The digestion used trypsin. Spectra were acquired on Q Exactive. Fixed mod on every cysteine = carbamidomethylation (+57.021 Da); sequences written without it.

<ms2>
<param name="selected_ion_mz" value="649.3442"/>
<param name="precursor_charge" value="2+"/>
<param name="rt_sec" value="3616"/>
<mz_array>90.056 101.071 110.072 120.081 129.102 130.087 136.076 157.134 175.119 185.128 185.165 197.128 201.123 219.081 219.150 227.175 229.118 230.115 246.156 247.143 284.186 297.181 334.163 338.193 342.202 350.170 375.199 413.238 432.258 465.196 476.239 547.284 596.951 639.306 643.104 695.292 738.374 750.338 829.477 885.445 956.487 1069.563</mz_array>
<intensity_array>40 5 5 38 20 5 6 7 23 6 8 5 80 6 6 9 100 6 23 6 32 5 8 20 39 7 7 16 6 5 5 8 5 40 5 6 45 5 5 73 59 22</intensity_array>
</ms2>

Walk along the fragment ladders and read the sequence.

Taking the precursor at m/z 649.3442 with its charge of 2+, we get a neutral mass of 1296.674 Da.

y ladder as read from the C-terminus, with water plus a proton (19.018) as the base:
y1 175.119: +156.101 = R
y2 246.156: +71.037 = A
y3 375.199: +129.043 = E
y4 476.239: +101.040 = T
y5 639.306: +163.067 = Y
y6 738.374: +99.068 = V
y7 885.445: +147.071 = F
y8 956.487: +71.042 = A
y9 1069.563: +113.076 = L/I
What is left from the last y ion to MH+: 228.12 = a gap that fits D + L/I, or E + V (order open)

We read the b series from the N-terminus, starting from a proton (1.007):
b2 229.118: +228.111 = a gap that fits D + L/I, or E + V, or M + P (order open)
b3 342.202: +113.084 = L/I
b4 413.238: +71.036 = A

Combined: {228.111}LAFVYTEAR. These steps give only the mass of each gap. Mass does not tell L from I, so L stands for either.

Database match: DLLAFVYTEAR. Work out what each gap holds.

228.111 = DL (calculated 228.111)
Total: 1296.671 Da calculated, 1296.674 Da from the precursor.

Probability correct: 0.99
Annotation:
ion	m/z
b2	229.118
a2	201.123
y7	885.445
y8	956.487
y6	738.374
y5	639.306
b3	342.202
imm F	120.081
y1	175.119
y2	246.156
y9	1069.563
b4	413.238
internal LL	227.175
y3	375.199
internal LA-28	157.134
imm Y	136.076
internal LA	185.128
internal FV-28	219.150
internal FV	247.143
y4	476.239
internal YTEA	465.196